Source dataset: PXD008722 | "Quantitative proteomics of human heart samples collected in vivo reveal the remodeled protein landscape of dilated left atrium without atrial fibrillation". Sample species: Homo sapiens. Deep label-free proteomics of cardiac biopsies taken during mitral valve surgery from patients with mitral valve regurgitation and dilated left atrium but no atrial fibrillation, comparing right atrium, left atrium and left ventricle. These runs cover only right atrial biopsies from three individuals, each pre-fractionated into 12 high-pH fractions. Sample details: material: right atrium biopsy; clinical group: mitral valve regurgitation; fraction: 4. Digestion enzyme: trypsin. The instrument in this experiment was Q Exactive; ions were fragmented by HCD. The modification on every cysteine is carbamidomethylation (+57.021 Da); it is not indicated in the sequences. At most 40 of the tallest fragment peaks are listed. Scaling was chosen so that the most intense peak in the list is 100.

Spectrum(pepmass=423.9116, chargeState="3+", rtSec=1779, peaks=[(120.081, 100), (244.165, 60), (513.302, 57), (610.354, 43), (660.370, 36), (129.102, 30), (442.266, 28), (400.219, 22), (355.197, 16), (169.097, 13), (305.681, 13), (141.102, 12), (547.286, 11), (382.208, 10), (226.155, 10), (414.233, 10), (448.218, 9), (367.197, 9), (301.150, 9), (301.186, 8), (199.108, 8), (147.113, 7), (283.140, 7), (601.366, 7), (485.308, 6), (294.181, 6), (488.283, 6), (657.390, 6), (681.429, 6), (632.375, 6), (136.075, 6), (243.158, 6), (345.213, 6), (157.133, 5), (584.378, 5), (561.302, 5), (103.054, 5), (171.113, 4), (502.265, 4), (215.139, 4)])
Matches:
* DGKVIFPAPTPK	confident, 99%
Modifications: none
Molecular formula: C60H96N14O16
Calculated monoisotopic mass: 1268.7129 Da
Explained intensity: 80%
Cleavages seen: 8 of 11
Protein match: NAD(P) transhydrogenase, mitochondrial (NNT, Q13423)
Protein positions: 431-442
Taxon: Homo sapiens
Observed mass: 1268.713 Da
Annotation:
120.08 F immonium
244.17 y2
513.30 b5
610.35 y6
660.37 b6
129.10 y1-H2O
442.27 y4
400.22 b4
169.10 internal-PA
305.68 y6(2+)
141.10 internal-PA-CO
382.21 b4-H2O
226.16 y2-H2O
367.20 internal-PAPT
301.15 b3
199.11 internal-PT
147.11 y1
283.14 b3-H2O
485.31 a5
632.38 a6
345.21 y3
171.11 internal-PT-CO